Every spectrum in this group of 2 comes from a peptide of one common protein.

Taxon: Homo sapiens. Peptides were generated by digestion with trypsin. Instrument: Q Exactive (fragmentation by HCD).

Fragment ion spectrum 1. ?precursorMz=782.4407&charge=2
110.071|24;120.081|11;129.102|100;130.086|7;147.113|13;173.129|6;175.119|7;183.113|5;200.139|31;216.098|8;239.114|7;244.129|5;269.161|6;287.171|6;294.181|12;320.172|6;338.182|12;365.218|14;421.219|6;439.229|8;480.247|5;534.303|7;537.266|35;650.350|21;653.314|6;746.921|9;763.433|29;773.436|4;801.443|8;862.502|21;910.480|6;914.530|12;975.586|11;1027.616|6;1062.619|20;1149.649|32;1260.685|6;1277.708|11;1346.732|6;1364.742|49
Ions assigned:
120.08	Imm-F
129.10	y1-H2O
130.09	y1-NH3
147.11	y1
183.11	b2-NH3
200.14	b2
216.10	SQ internal
269.16	b3-H2O
287.17	b3
294.18	y2
365.22	y3
480.25	y4
534.30	b11-NH3++
537.27	y5
650.35	y6
746.92	y14++
763.43	y7
773.44	prec-H2O++
801.44	b8
862.50	y8
914.53	b9
975.59	y9
1027.62	b10
1062.62	y10
1149.65	y11
1260.69	y12-NH3
1277.71	y12
1346.73	y13-H2O
1364.74	y13
Interpretation: AKSQSSLVLIGDAFK (prob. 0.99)

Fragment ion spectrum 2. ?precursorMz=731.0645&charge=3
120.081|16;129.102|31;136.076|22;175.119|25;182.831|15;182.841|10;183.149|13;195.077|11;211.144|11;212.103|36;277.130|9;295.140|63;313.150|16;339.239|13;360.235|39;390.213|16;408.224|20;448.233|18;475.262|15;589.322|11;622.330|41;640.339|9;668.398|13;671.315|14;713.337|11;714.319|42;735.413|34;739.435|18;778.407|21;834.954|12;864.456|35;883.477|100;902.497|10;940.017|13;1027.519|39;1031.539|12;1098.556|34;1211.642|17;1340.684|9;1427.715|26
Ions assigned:
120.08	Imm-F
136.08	Imm-Y
175.12	y1
183.15	IP-CO internal
195.08	b2-NH3
211.14	IP internal
212.10	b2
295.14	b3-H2O
313.15	b3
339.24	PLK internal
360.24	y3
408.22	b4-H2O
475.26	y4
622.33	y5
668.40	PLKSEL internal
735.41	y6
778.41	y13++
834.95	y14++
864.46	y7
883.48	y15++
940.02	y16++
1027.52	y8
1098.56	y9
1211.64	y10
1340.68	y11
1427.72	y12
Interpretation: NPTIPLKSELAYEIFDKGR (prob. 0.99)

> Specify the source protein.
Myomesin-2 (MYOM2, P54296).

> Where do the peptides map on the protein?
NPTIPLKSELAYEIFDKGR (1013-1031), AKSQSSLVLIGDAFK (1097-1111).

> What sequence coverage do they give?
Coverage 2% (34/1465 residues).